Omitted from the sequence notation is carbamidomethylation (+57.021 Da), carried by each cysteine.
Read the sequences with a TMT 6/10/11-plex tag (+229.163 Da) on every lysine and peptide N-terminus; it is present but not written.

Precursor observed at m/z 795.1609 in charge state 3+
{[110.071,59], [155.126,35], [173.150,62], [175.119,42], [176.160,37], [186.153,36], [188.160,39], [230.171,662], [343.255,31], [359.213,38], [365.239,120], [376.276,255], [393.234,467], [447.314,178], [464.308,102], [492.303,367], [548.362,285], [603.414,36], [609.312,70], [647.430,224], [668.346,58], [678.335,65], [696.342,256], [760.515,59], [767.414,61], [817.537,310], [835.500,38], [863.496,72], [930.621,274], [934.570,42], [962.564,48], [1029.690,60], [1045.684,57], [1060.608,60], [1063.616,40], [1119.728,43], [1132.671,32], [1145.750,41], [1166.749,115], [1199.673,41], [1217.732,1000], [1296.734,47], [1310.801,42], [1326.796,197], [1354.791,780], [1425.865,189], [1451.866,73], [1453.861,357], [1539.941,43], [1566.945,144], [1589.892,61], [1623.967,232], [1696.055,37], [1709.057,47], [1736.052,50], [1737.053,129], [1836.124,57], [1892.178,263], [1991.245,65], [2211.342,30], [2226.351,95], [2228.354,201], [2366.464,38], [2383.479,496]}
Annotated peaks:
376.276,y1 +K
447.314,y2 +A
548.362,y3 +T
647.430,y4 +V
760.515,y5 +I
817.537,y6 +G
930.621,y7 +I
1029.690,y8 +V
1166.749,y9 +H
1696.055,y12 +KGD
1892.178,y14 +PV
1991.245,y15 +V
393.234,b1 +Y
492.303,b2 +V
1045.684,b5 +PVK
1217.732,b7 +GD
1354.791,b8 +H
1453.861,b9 +V
1566.945,b10 +I
1623.967,b11 +G
1737.053,b12 +I
1836.124,b13 +V
365.239,a1
464.308,a2
1326.796,a8
1425.865,a9
1709.057,a12
2383.479,parent
863.496,PVKGDH internal
110.071,immonium H
230.171,whole tag
Sequence: YVPVKGDHVIGIVTAK
Probability correct: 0.99
Theoretical neutral mass: 2382.4607 Da
Error: +0.1 ppm
Intensity explained: 80%
Bond coverage: 13 of 15
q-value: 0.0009
From protein: Exosome complex component RRP40 (EXOSC3, Q9NQT5)

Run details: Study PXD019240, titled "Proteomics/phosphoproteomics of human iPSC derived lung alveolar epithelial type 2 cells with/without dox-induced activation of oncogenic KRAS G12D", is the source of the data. organism=Homo sapiens. The proteins were cleaved with trypsin. Acquisition instrument: Q Exactive HF-X. Charge deconvolution was applied to those fragments whose charge was readable.